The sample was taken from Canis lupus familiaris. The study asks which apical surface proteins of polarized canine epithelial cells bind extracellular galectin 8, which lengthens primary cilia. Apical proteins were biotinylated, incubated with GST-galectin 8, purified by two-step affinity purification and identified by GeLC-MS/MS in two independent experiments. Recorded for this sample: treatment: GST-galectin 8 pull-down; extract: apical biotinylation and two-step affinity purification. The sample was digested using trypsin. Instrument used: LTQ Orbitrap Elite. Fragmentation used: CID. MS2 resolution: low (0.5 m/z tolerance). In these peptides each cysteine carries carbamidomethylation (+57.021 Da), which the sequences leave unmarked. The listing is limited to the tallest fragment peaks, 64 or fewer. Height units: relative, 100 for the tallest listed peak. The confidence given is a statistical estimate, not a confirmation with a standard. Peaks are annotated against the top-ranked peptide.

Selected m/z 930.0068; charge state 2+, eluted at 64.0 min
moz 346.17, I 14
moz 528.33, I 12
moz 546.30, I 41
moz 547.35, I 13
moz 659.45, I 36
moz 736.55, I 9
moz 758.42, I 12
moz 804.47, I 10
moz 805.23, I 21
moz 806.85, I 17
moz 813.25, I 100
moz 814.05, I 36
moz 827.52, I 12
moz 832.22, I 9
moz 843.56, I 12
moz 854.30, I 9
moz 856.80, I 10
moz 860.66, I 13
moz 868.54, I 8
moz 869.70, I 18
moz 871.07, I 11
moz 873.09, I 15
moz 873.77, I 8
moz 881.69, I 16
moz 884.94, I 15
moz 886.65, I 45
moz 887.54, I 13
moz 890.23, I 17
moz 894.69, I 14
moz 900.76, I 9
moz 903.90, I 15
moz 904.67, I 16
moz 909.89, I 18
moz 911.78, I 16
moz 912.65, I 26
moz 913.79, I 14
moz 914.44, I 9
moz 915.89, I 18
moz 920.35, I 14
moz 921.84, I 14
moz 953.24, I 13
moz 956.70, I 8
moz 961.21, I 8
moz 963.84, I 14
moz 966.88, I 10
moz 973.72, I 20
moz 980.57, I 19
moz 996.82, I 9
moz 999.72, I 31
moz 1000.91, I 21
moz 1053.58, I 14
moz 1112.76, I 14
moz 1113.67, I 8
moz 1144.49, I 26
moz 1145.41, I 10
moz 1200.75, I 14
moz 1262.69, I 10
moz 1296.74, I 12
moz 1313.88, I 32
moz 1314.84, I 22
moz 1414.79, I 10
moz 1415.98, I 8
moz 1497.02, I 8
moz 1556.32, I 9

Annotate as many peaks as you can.
y3+ 346.17 | b5-H2O+ or y5-H2O+ 528.33 | y5+ 546.30 | y5+ M+1 547.35 | y6+ 659.45 | y15++ 813.25 | b8-NH3+ 843.56 | y16++ 856.80 | b8+ 860.66 | y8-H2O+ 868.54 | y8+ 886.65 | y8+ M+1 887.54 | b9-NH3+ 956.70 | b9+ 973.72 | y9+ 999.72 | y9+ M+1 1000.91 | y10+ 1112.76 | y10+ M+1 1113.67 | b11+ 1200.75 | y12+ 1313.88 | y12+ M+1 1314.84 | y13+ 1414.79 | y13+ M+1 1415.98 | b14-NH3+ 1497.02

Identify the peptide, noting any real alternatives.
1. FSPITSNLINLLAENGR (secure)

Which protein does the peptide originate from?
ATP synthase peripheral stalk subunit OSCP, mitochondrial (ATP5PO, A0A8C0T362), residues 108 to 124.

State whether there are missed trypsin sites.
Missed cleavages: none.